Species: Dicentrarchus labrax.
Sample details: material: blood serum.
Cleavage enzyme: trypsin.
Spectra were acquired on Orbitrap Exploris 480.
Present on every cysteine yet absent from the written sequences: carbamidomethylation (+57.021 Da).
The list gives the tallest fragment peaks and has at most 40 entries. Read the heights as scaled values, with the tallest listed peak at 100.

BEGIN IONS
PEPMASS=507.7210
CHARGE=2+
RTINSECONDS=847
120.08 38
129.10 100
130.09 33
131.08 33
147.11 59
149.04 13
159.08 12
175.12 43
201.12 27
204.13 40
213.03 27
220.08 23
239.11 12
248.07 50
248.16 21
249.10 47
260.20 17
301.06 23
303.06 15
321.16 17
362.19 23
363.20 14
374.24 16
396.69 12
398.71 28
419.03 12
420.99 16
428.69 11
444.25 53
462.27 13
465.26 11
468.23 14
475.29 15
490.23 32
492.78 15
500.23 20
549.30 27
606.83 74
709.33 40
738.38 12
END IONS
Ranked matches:
1) SAM[Oxidation]CSVSTR: 99%
PTMs: oxidation on M3
Monoisotopic mass: 1013.4270 Da
Precursor error: +0.4 ppm
Explained intensity: 23%
Bonds covered: 6 of 8
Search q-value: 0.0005
Neutral mass: 1013.427 Da
Marked peaks:
* 444.25 = y4-H2O
* 175.12 = y1
* 709.33 = y6
* 131.08 = a2
* 549.30 = y5
* 363.20 = y3
* 462.27 = y4
* 159.08 = b2
* 396.69 = y7-CH4SO^2+
* 428.69 = y7^2+